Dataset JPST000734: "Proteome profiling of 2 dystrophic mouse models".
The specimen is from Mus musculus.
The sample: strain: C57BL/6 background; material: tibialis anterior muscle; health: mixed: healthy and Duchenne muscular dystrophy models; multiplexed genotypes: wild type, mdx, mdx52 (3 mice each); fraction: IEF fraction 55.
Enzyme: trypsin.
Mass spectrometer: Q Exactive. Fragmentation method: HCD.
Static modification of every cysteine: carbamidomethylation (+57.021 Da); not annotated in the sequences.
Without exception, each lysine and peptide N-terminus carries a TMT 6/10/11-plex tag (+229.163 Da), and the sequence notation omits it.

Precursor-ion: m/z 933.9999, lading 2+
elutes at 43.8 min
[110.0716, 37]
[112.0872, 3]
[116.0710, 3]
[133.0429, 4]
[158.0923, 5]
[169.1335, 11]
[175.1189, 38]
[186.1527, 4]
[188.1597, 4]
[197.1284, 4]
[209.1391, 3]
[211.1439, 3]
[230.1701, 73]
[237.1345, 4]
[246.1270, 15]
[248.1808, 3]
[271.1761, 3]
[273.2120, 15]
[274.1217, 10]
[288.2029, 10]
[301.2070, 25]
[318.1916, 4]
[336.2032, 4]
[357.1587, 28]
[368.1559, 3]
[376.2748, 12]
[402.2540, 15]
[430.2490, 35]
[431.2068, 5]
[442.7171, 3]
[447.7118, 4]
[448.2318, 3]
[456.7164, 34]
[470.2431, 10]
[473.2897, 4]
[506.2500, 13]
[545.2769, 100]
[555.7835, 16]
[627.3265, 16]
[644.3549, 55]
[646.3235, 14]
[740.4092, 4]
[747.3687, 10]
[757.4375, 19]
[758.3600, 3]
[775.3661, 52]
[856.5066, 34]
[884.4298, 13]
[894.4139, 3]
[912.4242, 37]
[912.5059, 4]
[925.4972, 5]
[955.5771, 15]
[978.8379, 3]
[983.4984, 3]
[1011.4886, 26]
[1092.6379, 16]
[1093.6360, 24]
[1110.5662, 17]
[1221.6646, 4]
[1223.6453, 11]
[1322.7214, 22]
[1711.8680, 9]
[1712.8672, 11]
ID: AEDTEHVVIPVCLR
Certainty: 0.99
Could also be: none found
Precursor error: -1.1 ppm; Share of listed intensity explained: 87%; Backbone bonds with an ion: 12 of 13; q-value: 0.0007
Matched peaks: {"b3": 545.2769, "cleaved tag": 230.1701, "y5": 644.3549, "b5": 775.3661, "y1": 175.1189, "imm(H)": 110.0716, "b6": 912.4242, "b2": 430.2490, "y7": 856.5066, "internal PVC": 357.1587, "b7": 1011.4886, "b1": 301.2070, "y11": 1322.7214, "y6": 757.4375, "b8": 1110.5662, "y9": 1092.6379, "b8^2+": 555.7835, "y5-NH3": 627.3265, "y8": 955.5771, "a2": 402.2540, "a1": 273.2120, "internal CL-CO": 246.1270, "b4": 646.3235, "b7^2+": 506.2500, "a6": 884.4298, "b9": 1223.6453, "internal PV-CO": 169.1335, "a5": 747.3687, "internal CL": 274.1217, "internal IPVC": 470.2431, "y2": 288.2029, "y1-NH3": 158.0923, "y3-NH3": 431.2068, "internal HVV": 336.2032, "y10": 1221.6646, "internal PV": 197.1284, "y6-NH3": 740.4092, "internal HV": 237.1345, "imm(C(cam))": 133.0429, "a7": 983.4984, "internal IP": 211.1439, "imm(R-NH3)": 112.0872, "y2-NH3": 271.1761, "y3": 448.2318, "b6-H2O": 894.4139, "internal HV-CO": 209.1391, "internal TEH": 368.1559}